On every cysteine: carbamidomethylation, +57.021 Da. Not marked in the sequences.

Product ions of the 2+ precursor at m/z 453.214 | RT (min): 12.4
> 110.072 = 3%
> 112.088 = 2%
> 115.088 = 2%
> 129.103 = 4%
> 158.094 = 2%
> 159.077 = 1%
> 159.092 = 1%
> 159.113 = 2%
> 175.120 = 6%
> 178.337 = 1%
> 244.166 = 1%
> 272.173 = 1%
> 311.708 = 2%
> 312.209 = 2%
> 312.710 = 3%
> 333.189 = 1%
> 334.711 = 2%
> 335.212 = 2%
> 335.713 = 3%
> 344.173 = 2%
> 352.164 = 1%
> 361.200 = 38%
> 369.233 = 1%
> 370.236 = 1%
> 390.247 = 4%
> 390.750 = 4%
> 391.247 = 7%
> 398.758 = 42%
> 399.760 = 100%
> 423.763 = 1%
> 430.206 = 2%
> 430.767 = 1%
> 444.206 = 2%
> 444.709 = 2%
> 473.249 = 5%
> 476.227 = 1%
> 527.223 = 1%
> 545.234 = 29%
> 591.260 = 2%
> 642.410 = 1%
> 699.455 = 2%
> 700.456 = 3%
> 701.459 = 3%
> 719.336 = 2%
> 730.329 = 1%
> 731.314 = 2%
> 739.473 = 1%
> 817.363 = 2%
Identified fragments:
y1	175.120
y2	361.200
y3	476.227
y4	591.260
b2	159.077
b4	430.206
b5	545.234
b6	731.314
y1-NH3	158.094
y2-NH3	344.173
y5-NH3	730.329
y6-NH3	817.363
b5-H2O	527.223
p-H2O^2	444.206
immonium R-NH3	112.088
immonium W	159.092
p-H2O^2 isotope	444.709
Shortlist:
#1 ASRDDWR, probability 99%
Modified residues: none; Chemical formula: C37H56N14O13; Intensity explained: 32%; Bonds covered: 5 of 6; Protein match: Phospholipid hydroperoxide glutathione peroxidase GPX4 (GPX4, P36969); Species: Homo sapiens; Residues the ladder does not order: A1-S2

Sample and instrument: Organism(s): Homo sapiens. Conditions of this sample: material: sperm; extract: acid-extracted protamines, gel bands of protamine 1 and 2. Digestion was done with trypsin. Note that the instrument was Orbitrap Fusion Lumos.